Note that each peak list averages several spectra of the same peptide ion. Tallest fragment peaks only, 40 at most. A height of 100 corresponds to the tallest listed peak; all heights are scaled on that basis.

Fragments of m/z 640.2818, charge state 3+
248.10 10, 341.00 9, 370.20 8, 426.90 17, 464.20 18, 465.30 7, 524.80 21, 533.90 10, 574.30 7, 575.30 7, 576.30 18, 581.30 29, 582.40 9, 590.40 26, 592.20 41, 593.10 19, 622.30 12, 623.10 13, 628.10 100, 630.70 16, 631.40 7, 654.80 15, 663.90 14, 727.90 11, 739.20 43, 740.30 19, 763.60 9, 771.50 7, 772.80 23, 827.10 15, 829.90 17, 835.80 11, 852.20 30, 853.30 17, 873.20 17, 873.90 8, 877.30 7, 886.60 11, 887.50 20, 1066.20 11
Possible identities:
#1 NGSDCPDKFCLFQSETK, 99%
Modified residues: none
Theoretical neutral mass: 1917.8237 Da
Protein: Lactotransferrin (LTF, P02788)
Residues the ladder does not order: N1-C10, S14-E15
Peak assignments: 248.10 = y_2, 370.20 = y_6(2+), 426.90 = y_7(2+), 464.20 = y_4, 465.30 = y_4 13C, 533.90 = b_10(2+), 575.30 = y_5-NH3, 592.20 = y_5, 593.10 = y_5 13C, 739.20 = y_6, 740.30 = y_6 13C, 852.20 = y_7, 853.30 = y_7 13C, 886.60 = b_16(2+)

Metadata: Sample source (organism): Homo sapiens. These are CID spectra. The fragment scans are low resolution (about ±0.5 m/z).